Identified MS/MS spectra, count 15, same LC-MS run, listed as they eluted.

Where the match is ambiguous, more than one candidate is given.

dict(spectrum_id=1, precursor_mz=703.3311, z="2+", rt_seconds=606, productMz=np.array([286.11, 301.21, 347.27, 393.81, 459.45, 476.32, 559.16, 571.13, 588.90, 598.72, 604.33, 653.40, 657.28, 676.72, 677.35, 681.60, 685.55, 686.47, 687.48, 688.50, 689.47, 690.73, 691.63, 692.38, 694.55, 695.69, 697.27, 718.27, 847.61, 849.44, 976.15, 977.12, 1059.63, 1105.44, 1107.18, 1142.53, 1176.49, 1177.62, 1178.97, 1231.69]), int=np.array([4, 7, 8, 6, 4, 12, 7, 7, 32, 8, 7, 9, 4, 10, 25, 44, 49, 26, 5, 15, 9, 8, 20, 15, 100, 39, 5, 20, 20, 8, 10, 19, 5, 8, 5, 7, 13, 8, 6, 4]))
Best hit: TQAEEENKETAR (99%)
Order not fixed by the main ion series: T1-Q2, T10-A11
Ion assignments: 347.27 [y3], 476.32 [y4], 604.33 [y5], 718.27 [y6], 847.61 [y7], 1105.44 [y9], 1176.49 [y10], 588.90 [y10(2+)], 301.21 [b3], 559.16 [b5], 688.50 [b6], 1059.63 [b9], 1231.69 [b11], 1142.53 [b10-H2O], 694.55 [prec-H2O(2+)], 1177.62 [y10 iso1]

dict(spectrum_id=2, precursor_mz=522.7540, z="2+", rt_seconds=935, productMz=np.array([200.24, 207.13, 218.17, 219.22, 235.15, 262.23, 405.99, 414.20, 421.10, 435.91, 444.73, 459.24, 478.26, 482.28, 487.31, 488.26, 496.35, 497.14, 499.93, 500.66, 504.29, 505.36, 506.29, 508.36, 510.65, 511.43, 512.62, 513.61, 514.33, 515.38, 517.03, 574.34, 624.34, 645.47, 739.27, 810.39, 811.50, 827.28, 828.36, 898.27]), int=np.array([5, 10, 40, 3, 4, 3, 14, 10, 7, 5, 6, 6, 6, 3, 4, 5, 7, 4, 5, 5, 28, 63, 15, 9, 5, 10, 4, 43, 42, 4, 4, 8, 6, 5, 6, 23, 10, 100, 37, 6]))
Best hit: AYADKYDAK (99%)
Order not fixed by the main ion series: Y6-D7
Ion assignments: 218.17 [y2], 496.35 [y4], 624.34 [y5], 739.27 [y6], 810.39 [y7], 405.99 [y7(2+)], 487.31 [y8(2+)], 235.15 [b2], 421.10 [b4], 827.28 [b7], 414.20 [b7(2+)], 898.27 [b8], 207.13 [a2], 513.61 [prec-H2O(2+)], 811.50 [y7 iso1], 828.36 [b7 iso1]

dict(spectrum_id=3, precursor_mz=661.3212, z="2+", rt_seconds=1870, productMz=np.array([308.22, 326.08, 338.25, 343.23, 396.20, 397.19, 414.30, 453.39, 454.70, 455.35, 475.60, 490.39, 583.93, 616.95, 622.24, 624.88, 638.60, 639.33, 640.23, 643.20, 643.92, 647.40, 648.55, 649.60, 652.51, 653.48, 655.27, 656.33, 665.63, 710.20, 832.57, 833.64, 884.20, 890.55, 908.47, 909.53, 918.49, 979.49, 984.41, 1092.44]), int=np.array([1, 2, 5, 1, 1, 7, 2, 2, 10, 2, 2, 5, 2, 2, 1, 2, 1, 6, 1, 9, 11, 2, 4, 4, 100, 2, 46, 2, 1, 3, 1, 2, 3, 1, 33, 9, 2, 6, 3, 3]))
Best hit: QTIAPTAGEDYR (99%)
Order not fixed by the main ion series: Q1-T2, P5-T6, G8-D10, Y11-R12
Ion assignments: 338.25 [y2], 639.33 [y5], 710.20 [y6], 908.47 [y8], 454.70 [y8(2+)], 979.49 [y9], 490.39 [y9(2+)], 1092.44 [y10], 343.23 [b3], 414.30 [b4], 984.41 [b10], 326.08 [b3-NH3], 652.51 [prec-H2O(2+)], 640.23 [y5 iso1], 909.53 [y8 iso1]

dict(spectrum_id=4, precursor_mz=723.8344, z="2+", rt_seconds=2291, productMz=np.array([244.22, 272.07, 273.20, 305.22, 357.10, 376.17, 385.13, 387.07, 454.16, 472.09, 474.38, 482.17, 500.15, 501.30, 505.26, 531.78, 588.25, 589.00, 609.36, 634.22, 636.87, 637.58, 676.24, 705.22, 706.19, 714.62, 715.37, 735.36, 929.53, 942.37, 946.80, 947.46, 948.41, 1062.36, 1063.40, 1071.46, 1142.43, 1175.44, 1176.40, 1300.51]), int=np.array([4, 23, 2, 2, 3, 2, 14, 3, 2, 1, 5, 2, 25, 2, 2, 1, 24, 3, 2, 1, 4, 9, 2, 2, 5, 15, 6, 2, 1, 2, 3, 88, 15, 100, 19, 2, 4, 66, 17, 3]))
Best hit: DGVIDPDTEEAGTK (99%)
Order not fixed by the main ion series: D1-G2, P6-D7, G12-T13
Ion assignments: 305.22 [y3], 376.17 [y4], 505.26 [y5], 634.22 [y6], 735.36 [y7], 947.46 [y9], 474.38 [y9(2+)], 1062.36 [y10], 1175.44 [y11], 588.25 [y11(2+)], 637.58 [y12(2+)], 272.07 [b3], 385.13 [b4], 500.15 [b5], 942.37 [b9], 1071.46 [b10], 1142.43 [b11], 1300.51 [b13], 482.17 [b5-H2O], 244.22 [a3], 357.10 [a4], 714.62 [prec-H2O(2+)], 501.30 [b5 iso1], 948.41 [y9 iso1], 1063.40 [y10 iso1], 1176.40 [y11 iso1]

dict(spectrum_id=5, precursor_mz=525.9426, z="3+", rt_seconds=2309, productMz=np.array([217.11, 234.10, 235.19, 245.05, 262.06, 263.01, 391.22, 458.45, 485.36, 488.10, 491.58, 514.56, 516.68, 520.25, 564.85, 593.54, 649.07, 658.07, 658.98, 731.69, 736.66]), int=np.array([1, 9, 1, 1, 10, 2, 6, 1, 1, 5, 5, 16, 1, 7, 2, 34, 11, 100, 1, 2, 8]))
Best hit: NFEGGRPSSIIVGDK (90%)
Order not fixed by the main ion series: N1-E3, G4-K15
Ion assignments: 593.54 [y12(2+)], 391.22 [b3], 234.10 [a2], 262.06 [y2 or b2], 649.07 [b13-H2O(2+) or y13-H2O(2+)], 658.07 [y13(2+) or b13(2+)], 520.25 [prec-H2O(3+)]

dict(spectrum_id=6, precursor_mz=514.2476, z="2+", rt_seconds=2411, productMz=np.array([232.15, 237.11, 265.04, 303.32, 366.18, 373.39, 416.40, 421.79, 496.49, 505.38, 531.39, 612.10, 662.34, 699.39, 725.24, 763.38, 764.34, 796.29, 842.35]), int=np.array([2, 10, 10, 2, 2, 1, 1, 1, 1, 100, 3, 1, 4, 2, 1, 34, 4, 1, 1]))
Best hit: TYTMDLAGR (99%)
Order not fixed by the main ion series: T1-Y2, D5-L6, G8-R9
Ion assignments: 232.15 [y2], 303.32 [y3], 531.39 [y5], 662.34 [y6], 763.38 [y7], 265.04 [b2], 366.18 [b3], 237.11 [a2], 505.38 [prec-H2O(2+)], 764.34 [y7 iso1]

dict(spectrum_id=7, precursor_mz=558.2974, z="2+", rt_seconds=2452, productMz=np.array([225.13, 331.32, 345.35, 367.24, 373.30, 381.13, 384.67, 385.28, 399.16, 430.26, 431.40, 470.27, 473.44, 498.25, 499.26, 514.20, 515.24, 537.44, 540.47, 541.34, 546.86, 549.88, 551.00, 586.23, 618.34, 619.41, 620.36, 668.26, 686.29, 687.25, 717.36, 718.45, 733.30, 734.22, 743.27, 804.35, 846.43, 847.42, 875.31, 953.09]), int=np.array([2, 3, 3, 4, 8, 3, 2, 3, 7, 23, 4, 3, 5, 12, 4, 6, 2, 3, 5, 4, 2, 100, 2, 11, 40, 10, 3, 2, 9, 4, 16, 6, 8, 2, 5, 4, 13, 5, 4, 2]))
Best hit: IGVEVGMGPTR (99%)
Order not fixed by the main ion series: I1-G2, G6-M7, P9-R11
Ion assignments: 373.30 [y3], 430.26 [y4], 618.34 [y6], 717.36 [y7], 846.43 [y8], 473.44 [y9(2+)], 399.16 [b4], 498.25 [b5], 686.29 [b7], 743.27 [b8], 381.13 [b4-H2O], 537.44 [b6-H2O], 668.26 [b7-H2O], 470.27 [a5], 431.40 [y4 iso1], 499.26 [b5 iso1], 619.41 [y6 iso1], 687.25 [b7 iso1], 718.45 [y7 iso1], 847.42 [y8 iso1]

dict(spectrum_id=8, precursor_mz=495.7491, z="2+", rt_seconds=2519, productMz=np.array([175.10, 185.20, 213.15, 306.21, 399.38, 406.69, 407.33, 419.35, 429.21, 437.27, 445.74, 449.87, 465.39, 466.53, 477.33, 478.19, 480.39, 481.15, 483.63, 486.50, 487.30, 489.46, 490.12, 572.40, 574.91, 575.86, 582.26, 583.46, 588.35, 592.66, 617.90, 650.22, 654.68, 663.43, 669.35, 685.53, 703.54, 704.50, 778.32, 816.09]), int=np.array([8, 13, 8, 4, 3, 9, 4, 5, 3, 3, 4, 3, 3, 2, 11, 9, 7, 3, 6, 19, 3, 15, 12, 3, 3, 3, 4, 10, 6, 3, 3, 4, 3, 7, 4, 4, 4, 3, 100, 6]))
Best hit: LVDDEIMR (98%)
Order not fixed by the main ion series: L1-V2, D4-E5
Ion assignments: 175.10 [y1], 306.21 [y2], 419.35 [y3], 663.43 [y5], 778.32 [y6], 213.15 [b2], 572.40 [b5], 685.53 [b6], 185.20 [a2], 486.50 [prec-H2O(2+)]

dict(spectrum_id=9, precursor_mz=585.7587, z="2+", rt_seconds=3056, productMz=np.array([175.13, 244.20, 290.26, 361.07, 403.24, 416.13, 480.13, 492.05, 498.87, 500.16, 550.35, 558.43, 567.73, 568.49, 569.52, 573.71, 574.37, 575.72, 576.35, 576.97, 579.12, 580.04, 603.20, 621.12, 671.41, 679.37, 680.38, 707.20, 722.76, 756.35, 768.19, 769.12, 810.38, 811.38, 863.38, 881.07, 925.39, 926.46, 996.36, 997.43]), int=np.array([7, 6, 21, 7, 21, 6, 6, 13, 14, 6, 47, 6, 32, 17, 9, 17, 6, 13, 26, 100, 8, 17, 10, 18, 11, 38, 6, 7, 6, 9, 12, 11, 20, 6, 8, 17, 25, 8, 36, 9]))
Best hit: SSADMEFLDR (99%)
Order not fixed by the main ion series: D9-R10
Ion assignments: 290.26 [y2], 403.24 [y3], 550.35 [y4], 679.37 [y5], 810.38 [y6], 925.39 [y7], 498.87 [y8(2+)], 361.07 [b4], 492.05 [b5], 621.12 [b6], 768.19 [b7], 603.20 [b6-H2O], 863.38 [b8-H2O], 996.36 [y8 or b9], 576.97 [prec-H2O(2+)], 680.38 [y5 iso1], 811.38 [y6 iso1], 926.46 [y7 iso1]

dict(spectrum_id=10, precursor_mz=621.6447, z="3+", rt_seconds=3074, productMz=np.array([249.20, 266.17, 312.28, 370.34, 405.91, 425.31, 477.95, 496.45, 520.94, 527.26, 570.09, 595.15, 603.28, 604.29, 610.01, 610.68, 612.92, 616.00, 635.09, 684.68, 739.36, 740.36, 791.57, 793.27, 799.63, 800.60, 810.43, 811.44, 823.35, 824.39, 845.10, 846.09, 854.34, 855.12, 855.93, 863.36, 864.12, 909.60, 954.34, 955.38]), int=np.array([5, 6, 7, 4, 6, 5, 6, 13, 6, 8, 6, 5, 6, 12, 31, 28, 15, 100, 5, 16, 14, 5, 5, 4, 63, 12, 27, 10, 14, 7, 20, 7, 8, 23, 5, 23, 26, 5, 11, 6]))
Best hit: HQTEVIDMVANEAIHR (99%)
Order not fixed by the main ion series: T3-V5, I6-D7, N11-E12
Ion assignments: 312.28 [y2], 425.31 [y3], 496.45 [y4], 739.36 [y6], 370.34 [y6(2+)], 810.43 [y7], 405.91 [y7(2+)], 909.60 [y8], 520.94 [y9(2+)], 635.09 [y11(2+)], 799.63 [y14(2+)], 863.36 [y15(2+)], 266.17 [b2], 595.15 [b5], 823.35 [b7], 954.34 [b8], 477.95 [b8(2+)], 527.26 [b9(2+)], 845.10 [b15(2+)], 854.34 [y15-H2O(2+)], 684.68 [y12(2+) or b12(2+)], 616.00 [prec-H2O(3+)], 740.36 [y6 iso1], 811.44 [y7 iso1], 824.39 [b7 iso1], 955.38 [b8 iso1]

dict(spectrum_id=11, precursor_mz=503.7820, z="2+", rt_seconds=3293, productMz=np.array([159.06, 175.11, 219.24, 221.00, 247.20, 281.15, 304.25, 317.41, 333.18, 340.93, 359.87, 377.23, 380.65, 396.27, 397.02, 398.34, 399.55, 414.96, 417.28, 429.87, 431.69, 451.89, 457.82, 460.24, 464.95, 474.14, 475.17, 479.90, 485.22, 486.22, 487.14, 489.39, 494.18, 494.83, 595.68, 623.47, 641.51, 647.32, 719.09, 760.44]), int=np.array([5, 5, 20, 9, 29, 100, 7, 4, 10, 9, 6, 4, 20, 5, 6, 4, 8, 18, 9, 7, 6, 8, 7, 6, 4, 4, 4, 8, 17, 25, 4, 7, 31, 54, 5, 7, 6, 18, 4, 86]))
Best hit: FVLTELER (99%)
Order not fixed by the main ion series: F1-V2, T4-E5
Ion assignments: 175.11 [y1], 304.25 [y2], 417.28 [y3], 647.32 [y5], 760.44 [y6], 380.65 [y6(2+)], 247.20 [b2], 219.24 [a2], 494.83 [prec-H2O(2+)]

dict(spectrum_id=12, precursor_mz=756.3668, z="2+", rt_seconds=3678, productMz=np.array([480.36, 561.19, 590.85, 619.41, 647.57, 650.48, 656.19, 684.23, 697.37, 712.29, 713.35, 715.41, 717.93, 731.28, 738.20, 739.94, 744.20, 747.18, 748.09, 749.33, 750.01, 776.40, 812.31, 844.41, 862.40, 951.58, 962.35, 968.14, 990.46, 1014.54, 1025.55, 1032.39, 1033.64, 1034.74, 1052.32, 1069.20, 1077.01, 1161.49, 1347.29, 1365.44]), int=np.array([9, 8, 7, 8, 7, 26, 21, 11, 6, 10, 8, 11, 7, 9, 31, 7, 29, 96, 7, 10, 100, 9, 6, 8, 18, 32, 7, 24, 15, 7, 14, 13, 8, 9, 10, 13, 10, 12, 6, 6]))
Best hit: AEMQTGMLGIEGFK (99%)
Order not fixed by the main ion series: A1-M3, G6-M7, G9-I10, G12-F13
Ion assignments: 480.36 [y4], 650.48 [y6], 951.58 [y9], 1052.32 [y10], 590.85 [y11(2+)], 561.19 [b5], 749.33 [b7], 862.40 [b8], 1032.39 [b10], 1161.49 [b11], 1365.44 [b13], 647.57 [y12-H2O(2+)], 731.28 [b7-H2O], 844.41 [b8-H2O], 1014.54 [b10-H2O], 747.18 [prec-H2O(2+)]

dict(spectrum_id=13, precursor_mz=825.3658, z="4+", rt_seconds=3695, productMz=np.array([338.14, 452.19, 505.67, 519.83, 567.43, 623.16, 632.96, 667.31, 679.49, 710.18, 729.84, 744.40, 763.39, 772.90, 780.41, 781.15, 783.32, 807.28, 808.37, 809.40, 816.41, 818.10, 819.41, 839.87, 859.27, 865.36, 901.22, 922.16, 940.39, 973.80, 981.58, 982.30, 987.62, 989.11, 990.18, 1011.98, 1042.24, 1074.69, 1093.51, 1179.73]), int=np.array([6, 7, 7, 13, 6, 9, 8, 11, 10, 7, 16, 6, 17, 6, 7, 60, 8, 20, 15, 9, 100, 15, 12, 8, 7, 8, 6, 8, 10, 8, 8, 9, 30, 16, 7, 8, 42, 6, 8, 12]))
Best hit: RVDHTDAENPVVTDEITYMTADEEDNYR (90%)
Order not fixed by the main ion series: R1-N9, P10-V12, T13-E15, I16-M19, D22-E24
Ion assignments: 338.14 [y2], 452.19 [y3], 567.43 [y4], 940.39 [y7], 519.83 [b9(2+)], 667.31 [b12(2+)], 839.87 [b15(2+)], 729.84 [b19(3+)], 763.39 [b20(3+)], 1042.24 [b27(3+)], 807.28 [y6-H2O], 781.15 [b21-H2O(3+)]

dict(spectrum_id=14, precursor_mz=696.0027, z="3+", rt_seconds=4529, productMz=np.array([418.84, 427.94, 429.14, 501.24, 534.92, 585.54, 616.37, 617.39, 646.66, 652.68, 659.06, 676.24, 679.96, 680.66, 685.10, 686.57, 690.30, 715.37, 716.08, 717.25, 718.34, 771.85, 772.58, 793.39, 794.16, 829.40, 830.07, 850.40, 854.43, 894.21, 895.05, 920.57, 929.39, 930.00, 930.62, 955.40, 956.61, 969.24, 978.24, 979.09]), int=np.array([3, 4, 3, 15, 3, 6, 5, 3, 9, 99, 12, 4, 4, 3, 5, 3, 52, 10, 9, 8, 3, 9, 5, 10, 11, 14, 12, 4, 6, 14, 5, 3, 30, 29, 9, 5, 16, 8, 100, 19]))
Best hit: MPAEDIIFTLTHTDNPDR (99%)
Order not fixed by the main ion series: H12-T13, P16-D17
Ion assignments: 501.24 [y4], 616.37 [y5], 854.43 [y7], 427.94 [y7(2+)], 955.40 [y8], 534.92 [y9(2+)], 585.54 [y10(2+)], 659.06 [y11(2+)], 715.37 [y12(2+)], 771.85 [y13(2+)], 829.40 [y14(2+)], 894.21 [y15(2+)], 929.39 [y16(2+)], 978.24 [y17(2+)], 652.68 [y17(3+)], 793.39 [b14(2+)], 850.40 [b15(2+)], 956.61 [b17(2+)], 690.30 [prec-H2O(3+)]

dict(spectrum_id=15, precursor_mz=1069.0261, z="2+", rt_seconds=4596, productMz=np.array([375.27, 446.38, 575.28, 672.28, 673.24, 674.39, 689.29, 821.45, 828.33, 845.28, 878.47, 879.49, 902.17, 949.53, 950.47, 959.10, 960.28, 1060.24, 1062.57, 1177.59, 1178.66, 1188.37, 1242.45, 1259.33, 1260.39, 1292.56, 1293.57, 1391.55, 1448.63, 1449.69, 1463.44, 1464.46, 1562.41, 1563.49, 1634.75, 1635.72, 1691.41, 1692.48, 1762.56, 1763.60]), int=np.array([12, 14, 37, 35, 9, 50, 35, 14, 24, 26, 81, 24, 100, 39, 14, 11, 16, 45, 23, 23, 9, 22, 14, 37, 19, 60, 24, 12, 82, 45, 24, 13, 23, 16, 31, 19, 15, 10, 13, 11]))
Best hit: YGNPAWGVDDLAGFVEASLR (99%)
Order not fixed by the main ion series: Y1-G2, P4-A5, S18-R20
Ion assignments: 375.27 [y3], 446.38 [y4], 575.28 [y5], 674.39 [y6], 821.45 [y7], 878.47 [y8], 949.53 [y9], 1062.57 [y10], 1177.59 [y11], 1292.56 [y12], 1391.55 [y13], 1448.63 [y14], 1634.75 [y15], 902.17 [y17(2+)], 959.10 [y18(2+)], 689.29 [b6], 845.28 [b8], 960.28 [b9], 1188.37 [b11], 1259.33 [b12], 1463.44 [b14], 1762.56 [b17], 672.28 [b6-NH3], 828.33 [b8-NH3], 1242.45 [b12-NH3], 1060.24 [prec-H2O(2+)], 673.24 [b6-NH3 iso1], 879.49 [y8 iso1], 950.47 [y9 iso1], 1178.66 [y11 iso1], 1260.39 [b12 iso1], 1293.57 [y12 iso1], 1449.69 [y14 iso1], 1464.46 [b14 iso1], 1635.72 [y15 iso1], 1763.60 [b17 iso1]

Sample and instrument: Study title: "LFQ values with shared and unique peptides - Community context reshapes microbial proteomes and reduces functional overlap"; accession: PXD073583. Sample conditions: medium: YCFA medium. Proteolysis was carried out with trypsin. MS2 fragmentation method: CID. Fragments were measured at unit resolution, so match them within 0.5 m/z.